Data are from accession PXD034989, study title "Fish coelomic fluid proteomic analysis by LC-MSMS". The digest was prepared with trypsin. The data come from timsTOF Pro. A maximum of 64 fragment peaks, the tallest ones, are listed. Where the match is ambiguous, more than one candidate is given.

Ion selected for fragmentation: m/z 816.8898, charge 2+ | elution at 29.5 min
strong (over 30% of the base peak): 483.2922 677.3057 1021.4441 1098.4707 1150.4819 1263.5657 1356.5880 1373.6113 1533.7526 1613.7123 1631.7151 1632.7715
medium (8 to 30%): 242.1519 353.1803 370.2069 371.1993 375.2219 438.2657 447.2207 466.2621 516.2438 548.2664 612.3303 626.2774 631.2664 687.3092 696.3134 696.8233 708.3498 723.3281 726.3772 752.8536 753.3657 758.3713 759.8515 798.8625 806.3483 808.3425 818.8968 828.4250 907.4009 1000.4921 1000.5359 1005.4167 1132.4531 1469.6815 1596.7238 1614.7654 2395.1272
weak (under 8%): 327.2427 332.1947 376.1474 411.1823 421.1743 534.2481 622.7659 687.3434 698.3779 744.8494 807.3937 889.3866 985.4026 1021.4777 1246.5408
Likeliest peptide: GALQIENTEETDQGK
Posterior probability: 0.99
Modified residues: none | Molecular formula: C66H109N19O29 | Mass error: +0.7 ppm | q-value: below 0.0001 | Neutral mass: 1631.765 Da
Annotated peaks:
- y3, 332.1947
- y4, 447.2207
- y5, 548.2664
- y6, 677.3057
- y7, 806.3483
- y8, 907.4009
- y9, 1021.4441
- y10, 1150.4819
- y11, 1263.5657
- y12(2+), 696.3134
- y13(2+), 752.8536
- b3, 242.1519
- b4, 370.2069
- b5, 483.2922
- b6, 612.3303
- b7, 726.3772
- y8-18, 889.3866
- y10-18, 1132.4531
- y11-17, 1246.5408
- y12-18, 1373.6113
- y12-18(2+), 687.3092
- b4-17, 353.1803
- b5-17, 466.2621
- a7, 698.3779
- parent, 1632.7715